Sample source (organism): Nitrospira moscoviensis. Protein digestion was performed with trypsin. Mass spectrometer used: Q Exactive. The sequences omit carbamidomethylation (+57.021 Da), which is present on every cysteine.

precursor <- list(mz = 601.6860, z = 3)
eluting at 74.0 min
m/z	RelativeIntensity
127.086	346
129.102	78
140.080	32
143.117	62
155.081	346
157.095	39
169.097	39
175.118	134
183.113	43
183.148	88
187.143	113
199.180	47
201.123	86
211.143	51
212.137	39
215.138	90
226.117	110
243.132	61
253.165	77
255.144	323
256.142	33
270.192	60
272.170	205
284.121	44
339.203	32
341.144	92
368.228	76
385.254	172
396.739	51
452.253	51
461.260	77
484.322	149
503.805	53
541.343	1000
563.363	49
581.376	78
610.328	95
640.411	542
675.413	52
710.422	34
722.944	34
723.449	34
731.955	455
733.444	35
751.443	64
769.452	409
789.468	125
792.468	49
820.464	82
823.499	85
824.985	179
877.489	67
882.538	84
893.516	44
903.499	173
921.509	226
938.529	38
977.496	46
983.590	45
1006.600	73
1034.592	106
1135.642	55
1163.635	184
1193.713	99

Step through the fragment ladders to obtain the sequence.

For the precursor at m/z 601.6860 in charge state 3+, the neutral mass is 1802.036 Da.

y series read C-terminus first; origin at water plus a proton (19.018):
y1 175.118: +156.100 = R
y2 272.170: +97.052 = P
y3 385.254: +113.084 = L/I
y4 484.322: +99.068 = V
y5 541.343: +57.021 = G
y6 640.411: +99.068 = V
y7 769.452: +129.041 = E
y8 882.538: +113.086 = L/I
y9 983.590: +101.052 = T
y11 1193.713: +210.123 = a gap that fits L/I + P (order open)
Taking the last y ion from MH+ leaves 609.33 = unidentified residues

b series, read from the N-terminus, starting from a proton (1.007):
b2 155.081: +154.074 = a gap that fits G + P (order open)
b3 226.117: +71.036 = A
b4 341.144: +115.027 = D
b6 610.328: +269.184 = a gap that fits L/I + R (order open)
b8 820.464: +210.136 = a gap that fits L/I + P (order open)
b9 921.509: +101.045 = T
b10 1034.592: +113.083 = L/I
b11 1163.635: +129.043 = E

Combined: [154.074]AD[269.184][210.136]TLEVGVLPR. These steps give only the mass of each gap. L is written for L/I.

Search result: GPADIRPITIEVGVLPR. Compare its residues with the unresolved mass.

Gap 154.074 -> GP (154.074)
Gap 269.184 -> IR (269.185)
Gap 210.136 -> PI (210.137)
The peptide's calculated mass is 1802.041 Da.

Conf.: very strong
Fragment matches: 127.086 a2; 129.102 internal-VG-28; 155.081 b2; 157.095 internal-VG; 169.097 internal-PA; 175.118 y1; 183.148 internal-PI-28; 187.143 internal-IT-28; 211.143 internal-PI; 215.138 internal-IT; 226.117 b3; 243.132 internal-IE; 255.144 y2-17; 270.192 internal-IR; 272.170 y2; 284.121 internal-PAD; 341.144 b4; 368.228 y3-17; 385.254 y3; 452.253 b9-18^2; 461.260 b9^2; 484.322 y4; 541.343 y5; 610.328 b6; 640.411 y6; 675.413 y12^2; 722.944 y13-18^2; 723.449 y13-18^2 13C; 731.955 y13^2; 751.443 y7-18; 769.452 y7; 789.468 y14^2; 792.468 a8; 820.464 b8; 824.985 y15^2; 882.538 y8; 893.516 a9; 903.499 b9-18; 921.509 b9; 983.590 y9; 1006.600 a10; 1034.592 b10; 1135.642 a11; 1163.635 b11; 1193.713 y11